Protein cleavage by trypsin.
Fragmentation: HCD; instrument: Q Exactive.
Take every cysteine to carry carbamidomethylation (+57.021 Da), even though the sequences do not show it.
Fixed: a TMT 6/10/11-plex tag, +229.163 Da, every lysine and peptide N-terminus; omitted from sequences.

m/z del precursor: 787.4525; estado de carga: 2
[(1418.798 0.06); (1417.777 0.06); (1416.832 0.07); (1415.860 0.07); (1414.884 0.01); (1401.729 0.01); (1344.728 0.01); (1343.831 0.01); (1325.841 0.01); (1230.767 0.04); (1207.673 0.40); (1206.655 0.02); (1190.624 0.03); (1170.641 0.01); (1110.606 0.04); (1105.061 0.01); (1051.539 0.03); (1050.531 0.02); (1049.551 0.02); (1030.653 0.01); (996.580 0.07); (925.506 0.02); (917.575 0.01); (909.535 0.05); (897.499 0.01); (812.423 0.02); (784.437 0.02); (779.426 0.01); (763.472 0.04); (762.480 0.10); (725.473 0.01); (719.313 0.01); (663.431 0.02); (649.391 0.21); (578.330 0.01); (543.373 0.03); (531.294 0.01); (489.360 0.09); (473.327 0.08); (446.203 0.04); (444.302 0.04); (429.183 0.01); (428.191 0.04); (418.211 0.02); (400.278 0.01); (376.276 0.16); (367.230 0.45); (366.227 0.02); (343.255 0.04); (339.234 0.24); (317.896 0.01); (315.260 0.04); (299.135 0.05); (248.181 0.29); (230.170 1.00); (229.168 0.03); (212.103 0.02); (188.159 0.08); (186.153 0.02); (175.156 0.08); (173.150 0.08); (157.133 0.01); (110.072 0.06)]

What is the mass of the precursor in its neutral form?
Computed: 1572.890 Da. Method: (m/z − 1.00728) × 2.

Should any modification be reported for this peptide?
No, nothing to report.

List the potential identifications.
HPNSFICLK - 0.99

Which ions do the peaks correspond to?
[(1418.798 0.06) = n/a; (1417.777 0.06) = n/a; (1416.832 0.07) = n/a; (1415.860 0.07) = n/a; (1414.884 0.01) = n/a; (1401.729 0.01) = n/a; (1344.728 0.01) = n/a; (1343.831 0.01) = n/a; (1325.841 0.01) = n/a; (1230.767 0.04) = n/a; (1207.673 0.40) = y8+; (1206.655 0.02) = n/a; (1190.624 0.03) = y8-NH3+; (1170.641 0.01) = n/a; (1110.606 0.04) = y7+; (1105.061 0.01) = n/a; (1051.539 0.03) = n/a; (1050.531 0.02) = n/a; (1049.551 0.02) = n/a; (1030.653 0.01) = n/a; (996.580 0.07) = y6+; (925.506 0.02) = b6+; (917.575 0.01) = n/a; (909.535 0.05) = y5+; (897.499 0.01) = n/a; (812.423 0.02) = b5+; (784.437 0.02) = a5+; (779.426 0.01) = n/a; (763.472 0.04) = n/a; (762.480 0.10) = y4+; (725.473 0.01) = n/a; (719.313 0.01) = n/a; (663.431 0.02) = n/a; (649.391 0.21) = y3+; (578.330 0.01) = b3+; (543.373 0.03) = n/a; (531.294 0.01) = n/a; (489.360 0.09) = y2+; (473.327 0.08) = n/a; (446.203 0.04) = int. PNSF; (444.302 0.04) = n/a; (429.183 0.01) = n/a; (428.191 0.04) = n/a; (418.211 0.02) = n/a; (400.278 0.01) = n/a; (376.276 0.16) = y1+; (367.230 0.45) = b1+; (366.227 0.02) = n/a; (343.255 0.04) = n/a; (339.234 0.24) = a1+; (317.896 0.01) = n/a; (315.260 0.04) = n/a; (299.135 0.05) = int. PNS; (248.181 0.29) = n/a; (230.170 1.00) = cleaved tag; (229.168 0.03) = n/a; (212.103 0.02) = int. PN; (188.159 0.08) = n/a; (186.153 0.02) = n/a; (175.156 0.08) = n/a; (173.150 0.08) = n/a; (157.133 0.01) = n/a; (110.072 0.06) = imm H]

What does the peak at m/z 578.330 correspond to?
mz=578.330; ion=b3+; description=the first 3 residues (HPN), charge 1+

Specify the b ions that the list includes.
b1, b3, b5 and b6.